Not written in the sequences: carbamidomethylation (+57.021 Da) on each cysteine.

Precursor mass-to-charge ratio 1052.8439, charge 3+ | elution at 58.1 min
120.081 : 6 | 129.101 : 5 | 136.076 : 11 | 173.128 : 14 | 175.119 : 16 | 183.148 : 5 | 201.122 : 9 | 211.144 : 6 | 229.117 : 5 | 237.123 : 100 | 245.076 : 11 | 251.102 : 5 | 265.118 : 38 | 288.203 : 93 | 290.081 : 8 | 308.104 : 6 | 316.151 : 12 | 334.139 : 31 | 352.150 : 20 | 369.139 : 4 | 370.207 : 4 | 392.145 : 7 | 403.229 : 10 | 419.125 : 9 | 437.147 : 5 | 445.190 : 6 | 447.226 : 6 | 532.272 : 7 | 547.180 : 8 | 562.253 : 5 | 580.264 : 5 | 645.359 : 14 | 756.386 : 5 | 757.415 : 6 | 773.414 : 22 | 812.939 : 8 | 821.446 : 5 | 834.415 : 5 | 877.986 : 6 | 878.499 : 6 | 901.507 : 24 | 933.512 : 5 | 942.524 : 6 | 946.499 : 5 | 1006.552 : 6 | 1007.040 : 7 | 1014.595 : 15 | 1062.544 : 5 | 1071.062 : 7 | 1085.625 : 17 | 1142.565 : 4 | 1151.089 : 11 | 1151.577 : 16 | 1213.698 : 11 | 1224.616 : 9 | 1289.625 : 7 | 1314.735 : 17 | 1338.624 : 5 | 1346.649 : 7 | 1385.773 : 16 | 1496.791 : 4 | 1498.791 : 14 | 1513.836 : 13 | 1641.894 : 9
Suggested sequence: TYSLDEFCEEQLQQATQALKQLEDIR - 99%
Mods: only the fixed ones
Molecular formula: C135H214N36O49S
Share of listed intensity explained: 89%
Bonds covered: 23 of 25
Order not fixed by the main ion series: T1-Y2, E10-Q11
Annotated peaks: 120.081 F immonium, 136.076 Y immonium, 173.128 SL-CO internal, 175.119 y1, 201.122 SL internal, 229.117 LD internal, 237.123 a2, 245.076 DE internal, 251.102 YS internal, 265.118 b2, 288.203 y2, 290.081 CE internal, 308.104 FC internal, 316.151 SLD internal, 334.139 b3-H2O, 352.150 b3, 370.207 QLQ internal, 392.145 DEF internal, 403.229 y3, 419.125 CEE internal, 437.147 EFC internal, 445.190 SLDE internal, 447.226 b4-H2O, 532.272 y4, 547.180 CEEQ internal, 562.253 b5-H2O, 580.264 b5, 645.359 y5, 756.386 y6-NH3, 757.415 y13++, 773.414 y6, 812.939 y14-NH3++, 821.446 y14++, 877.986 y15++, 901.507 y7, 933.512 y16-NH3++, 1006.552 y17++, 1014.595 y8, 1062.544 y18-NH3++, 1071.062 y18++, 1085.625 y9, 1142.565 y19-NH3++, 1151.089 y19++, 1213.698 y10, 1224.616 y20++, 1314.735 y11, 1346.649 y22++, 1385.773 y12, 1496.791 y13-NH3, 1513.836 y13, 1641.894 y14

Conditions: Recorded for this sample: run type: standard. Fragmentation type: HCD. The sample consists of synthetic peptides.